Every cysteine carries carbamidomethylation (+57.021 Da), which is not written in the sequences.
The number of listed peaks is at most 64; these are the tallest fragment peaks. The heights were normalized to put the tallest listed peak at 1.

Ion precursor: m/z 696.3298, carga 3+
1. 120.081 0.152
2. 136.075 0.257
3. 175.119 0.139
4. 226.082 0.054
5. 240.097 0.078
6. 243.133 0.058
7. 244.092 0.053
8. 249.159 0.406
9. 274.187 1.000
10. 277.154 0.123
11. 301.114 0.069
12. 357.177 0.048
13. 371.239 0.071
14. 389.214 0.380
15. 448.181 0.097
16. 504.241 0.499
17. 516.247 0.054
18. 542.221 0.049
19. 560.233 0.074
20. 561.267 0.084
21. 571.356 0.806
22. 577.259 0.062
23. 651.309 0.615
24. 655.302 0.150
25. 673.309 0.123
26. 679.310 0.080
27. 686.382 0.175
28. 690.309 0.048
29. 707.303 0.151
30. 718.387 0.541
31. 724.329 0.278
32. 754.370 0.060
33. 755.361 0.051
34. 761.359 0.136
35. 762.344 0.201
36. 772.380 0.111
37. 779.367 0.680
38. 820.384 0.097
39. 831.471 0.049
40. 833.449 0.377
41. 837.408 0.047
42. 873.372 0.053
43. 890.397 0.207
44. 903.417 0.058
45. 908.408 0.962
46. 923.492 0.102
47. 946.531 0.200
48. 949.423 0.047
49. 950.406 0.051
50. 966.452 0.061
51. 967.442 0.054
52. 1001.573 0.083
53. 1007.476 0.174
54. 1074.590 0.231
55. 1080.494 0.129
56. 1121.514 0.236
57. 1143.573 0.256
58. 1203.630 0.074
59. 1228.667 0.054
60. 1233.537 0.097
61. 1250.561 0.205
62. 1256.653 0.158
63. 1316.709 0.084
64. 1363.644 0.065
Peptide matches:
- YIADNFLENVEQFN[Deamidated]DVR (prob. 99%)
PTMs: deamidation on N14 | Chemical formula: C93H135N23O32 | Calculated mass: 2085.9643 Da | Error: +1.5 ppm | Observed mass: 2085.968 Da
Annotation: 120.081 [imm F], 136.075 [imm Y], 175.119 [y1], 226.082 [EN-H2O internal], 243.133 [LE internal], 244.092 [EN internal], 249.159 [a2], 274.187 [y2], 277.154 [b2], 301.114 [ADN internal], 357.177 [LEN internal], 389.214 [y3], 448.181 [ADNF internal], 504.241 [y4], 560.233 [b5-NH3], 561.267 [y9++], 577.259 [b5], 651.309 [y5], 707.303 [b6-NH3], 724.329 [b6], 761.359 [y6-H2O], 762.344 [y6-NH3], 779.367 [y6], 820.384 [b7-NH3], 837.408 [b7], 890.397 [y7-H2O], 908.408 [y7], 949.423 [b8-NH3], 966.452 [b8], 1007.476 [y8], 1080.494 [b9], 1121.514 [y9], 1233.537 [y10-NH3], 1250.561 [y10], 1363.644 [y11]

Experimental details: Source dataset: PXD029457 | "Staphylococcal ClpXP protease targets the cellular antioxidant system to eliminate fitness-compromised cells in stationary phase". In terms of species, the sample is from Staphylococcus aureus. Peptides were produced with trypsin as the protease. Measured on Orbitrap Fusion Lumos.